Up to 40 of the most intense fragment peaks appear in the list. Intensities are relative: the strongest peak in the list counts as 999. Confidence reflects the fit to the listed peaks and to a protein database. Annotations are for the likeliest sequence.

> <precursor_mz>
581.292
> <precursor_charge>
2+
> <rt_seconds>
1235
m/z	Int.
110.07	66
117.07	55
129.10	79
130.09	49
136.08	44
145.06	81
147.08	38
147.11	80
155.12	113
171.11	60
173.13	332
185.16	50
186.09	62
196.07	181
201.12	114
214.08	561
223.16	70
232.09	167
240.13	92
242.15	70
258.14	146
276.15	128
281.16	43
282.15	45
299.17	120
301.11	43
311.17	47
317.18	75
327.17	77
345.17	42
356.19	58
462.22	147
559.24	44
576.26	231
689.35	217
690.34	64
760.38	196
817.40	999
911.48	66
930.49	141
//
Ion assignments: 117.07: a2, 129.10: y1-H2O, 130.09: y1-NH3, 145.06: b2, 147.11: y1, 171.11: internal LG, 173.13: internal SL-CO, 201.12: internal SL, 214.08: b3-H2O, 232.09: b3, 242.15: internal LGA, 258.14: y2-H2O, 276.15: y2, 299.17: internal ALN, 301.11: internal NGE, 317.18: a4, 327.17: b4-H2O, 345.17: b4, 356.19: internal GALN, 462.22: y4, 559.24: y5-NH3, 576.26: y5, 689.35: y6, 760.38: y7, 817.40: y8, 930.49: y9
Sequence: GSSLGALNGEEK (very strong)
Monoisotopic mass: 1160.5673 Da
Backbone bonds with an ion: 9 of 11
Precursor neutral mass: 1160.569 Da

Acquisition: Digest: trypsin. The peptide ions were fragmented by HCD; the mass spectrometer was Q Exactive HF.